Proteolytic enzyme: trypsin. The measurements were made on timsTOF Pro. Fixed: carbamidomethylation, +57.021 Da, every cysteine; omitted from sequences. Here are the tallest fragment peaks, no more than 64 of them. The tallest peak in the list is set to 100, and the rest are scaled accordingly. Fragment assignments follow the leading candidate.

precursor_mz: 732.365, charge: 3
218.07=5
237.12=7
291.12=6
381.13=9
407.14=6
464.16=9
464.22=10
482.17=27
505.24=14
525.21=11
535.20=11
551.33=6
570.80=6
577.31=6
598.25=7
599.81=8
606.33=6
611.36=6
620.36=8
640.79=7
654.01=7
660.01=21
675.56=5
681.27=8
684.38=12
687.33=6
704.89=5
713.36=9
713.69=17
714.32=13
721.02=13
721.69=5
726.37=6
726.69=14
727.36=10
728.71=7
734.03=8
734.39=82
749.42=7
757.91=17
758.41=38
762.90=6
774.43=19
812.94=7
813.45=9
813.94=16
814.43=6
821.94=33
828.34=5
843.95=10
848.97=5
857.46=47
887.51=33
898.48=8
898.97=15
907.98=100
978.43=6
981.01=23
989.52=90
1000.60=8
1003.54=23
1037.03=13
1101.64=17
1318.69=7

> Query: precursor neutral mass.
2194.073 Da = 3 × (m/z − 1.00728).

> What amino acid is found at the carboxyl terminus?
Lysine, symbol K.

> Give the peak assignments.
505.24 -> y4, 774.43 -> y6, 887.51 -> y7, 1000.60 -> y8, 1101.64 -> y9, 551.33 -> y9^2, 684.38 -> y11^2, 757.91 -> y12^2, 821.94 -> y13^2, 857.46 -> y14^2, 907.98 -> y15^2, 989.52 -> y16^2, 660.01 -> y16^3, 713.36 -> y17^3, 381.13 -> b3, 482.17 -> b4, 681.27 -> b6, 828.34 -> b7, 598.25 -> b10^2, 812.94 -> y13-18^2, 898.97 -> y15-18^2, 981.01 -> y16-17^2, 464.16 -> b4-18, 535.20 -> b5-18, 726.37 -> precursor-18^3, 726.69 -> precursor-17^3, 464.22 -> internal-YTAQ, 713.69 -> y17^3 M+1, 813.45 -> y13-18^2 M+1, 813.94 -> y13-18^2 M+2

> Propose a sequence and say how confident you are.
GCYTAQFEHTIILRPTCK
Match confidence: almost certain
Also possible: n/a